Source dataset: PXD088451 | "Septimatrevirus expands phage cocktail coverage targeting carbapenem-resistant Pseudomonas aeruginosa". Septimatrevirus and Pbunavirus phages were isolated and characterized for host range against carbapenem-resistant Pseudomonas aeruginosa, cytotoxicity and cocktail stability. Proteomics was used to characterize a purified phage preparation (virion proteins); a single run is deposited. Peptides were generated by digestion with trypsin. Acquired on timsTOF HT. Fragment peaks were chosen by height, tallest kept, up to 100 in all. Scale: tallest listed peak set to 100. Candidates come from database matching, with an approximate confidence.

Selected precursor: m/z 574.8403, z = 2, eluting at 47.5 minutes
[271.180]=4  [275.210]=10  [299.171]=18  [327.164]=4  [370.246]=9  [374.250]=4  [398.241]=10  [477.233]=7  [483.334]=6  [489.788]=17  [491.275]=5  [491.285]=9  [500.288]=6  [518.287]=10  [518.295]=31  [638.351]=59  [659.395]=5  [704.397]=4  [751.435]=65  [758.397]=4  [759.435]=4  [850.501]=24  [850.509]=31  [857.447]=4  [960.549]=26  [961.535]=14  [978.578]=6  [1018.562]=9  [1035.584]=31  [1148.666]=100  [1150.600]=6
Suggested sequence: LGQVLFTDKK
Assignment confidence: 0.99
Not ruled out: none found
Molecular formula: C53H89N13O15 | Calculated monoisotopic mass: 1147.6601 Da | Bond coverage: 8 of 9 | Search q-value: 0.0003 | Measured neutral mass: 1147.666 Da | Stretches of unproven order: none
Identified fragments:
m/z 271.180: a3
m/z 275.210: y2
m/z 299.171: b3
m/z 370.246: a4
m/z 398.241: b4
m/z 477.233: int LFTD
m/z 489.788: y8^2+
m/z 491.285: y4
m/z 518.295: y9^2+
m/z 638.351: y5
m/z 751.435: y6
m/z 759.435: b7
m/z 850.501: y7
m/z 857.447: b8-NH3
m/z 960.549: y8-H2O
m/z 961.535: y8-NH3
m/z 978.578: y8
m/z 1018.562: y9-NH3
m/z 1035.584: y9
m/z 1148.666: precursor